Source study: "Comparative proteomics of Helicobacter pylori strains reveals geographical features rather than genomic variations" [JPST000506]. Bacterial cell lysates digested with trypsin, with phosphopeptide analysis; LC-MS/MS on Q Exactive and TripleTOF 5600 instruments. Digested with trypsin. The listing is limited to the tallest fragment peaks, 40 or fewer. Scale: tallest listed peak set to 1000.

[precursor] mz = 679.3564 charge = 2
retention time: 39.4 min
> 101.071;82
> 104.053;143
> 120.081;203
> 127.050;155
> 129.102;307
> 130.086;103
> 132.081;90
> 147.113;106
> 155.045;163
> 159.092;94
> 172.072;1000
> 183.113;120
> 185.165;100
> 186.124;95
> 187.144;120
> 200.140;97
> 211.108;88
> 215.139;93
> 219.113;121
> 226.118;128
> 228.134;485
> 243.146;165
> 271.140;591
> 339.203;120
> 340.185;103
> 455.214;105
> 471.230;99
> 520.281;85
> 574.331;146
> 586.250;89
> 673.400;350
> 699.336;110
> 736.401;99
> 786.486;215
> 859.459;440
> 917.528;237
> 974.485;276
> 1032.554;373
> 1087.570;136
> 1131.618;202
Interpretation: GNVIDPLEMIEK
P(correct): 99%
Modified residues: none
Molecular formula: C59H100N14O20S
Backbone bonds with an ion: 6 of 11
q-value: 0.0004
Source protein: Valine--tRNA ligase (valS, P56000)
Protein positions: 539-550
Precursor neutral mass: 1356.698 Da
Order not fixed by the main ion series: G1-N2, P6-E8, M9-E11
Peak assignments:
Imm-M	104.05
y1-H2O	129.10
y1-NH3	130.09
y1	147.11
b2-NH3	155.05
b2	172.07
a3	243.15
b3	271.14
int PLE	340.19
int DPLE	455.21
int PLEM	471.23
y4	520.28
y7	859.46
y8	974.49
y9	1087.57
Further peaks fit a co-eluting peptide: INVDMIVQTIGR/2 at m/z 679.88, with b2 228.13, y5 574.33, y6 673.40, y7 786.49, y8 917.53, y9 1032.55, y10 1131.62